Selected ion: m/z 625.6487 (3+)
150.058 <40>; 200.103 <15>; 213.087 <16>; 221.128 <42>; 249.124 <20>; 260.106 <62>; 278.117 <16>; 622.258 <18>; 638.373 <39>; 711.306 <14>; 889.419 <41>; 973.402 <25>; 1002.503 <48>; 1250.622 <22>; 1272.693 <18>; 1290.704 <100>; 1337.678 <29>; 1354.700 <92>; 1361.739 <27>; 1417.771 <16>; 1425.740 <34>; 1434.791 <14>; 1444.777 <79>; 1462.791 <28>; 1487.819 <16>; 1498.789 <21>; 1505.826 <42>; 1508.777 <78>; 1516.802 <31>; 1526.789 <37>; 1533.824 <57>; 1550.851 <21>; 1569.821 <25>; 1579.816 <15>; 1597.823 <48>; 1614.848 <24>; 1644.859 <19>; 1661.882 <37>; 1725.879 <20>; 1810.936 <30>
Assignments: 150.058 y1 | 278.117 y2 | 638.373 b5 | 1354.700 b11 | 1425.740 b12 | 1526.789 b13 | 1597.823 b14 | 1725.879 b15 | 260.106 y2-H2O | 1290.704 b11-CH4SO | 1337.678 b11-NH3 | 1361.739 b12-CH4SO | 1462.791 b13-CH4SO | 1508.777 b13-H2O | 1533.824 b14-CH4SO | 1579.816 b14-H2O | 1661.882 b15-CH4SO | 1498.789 a13 | 1569.821 a14
First choice: RLRPDRVAM(+15.99)QDATAQM (0.90)
Mods: oxidation on M9; Mass error: -0.4 ppm; Intensity explained: 59%; Cleavages seen: 6 of 15; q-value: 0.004; From protein: Probable aconitate hydratase, mitochondrial (aco-2, P34455)

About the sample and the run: The specimen is from Caenorhabditis elegans. Cleaved with chymotrypsin.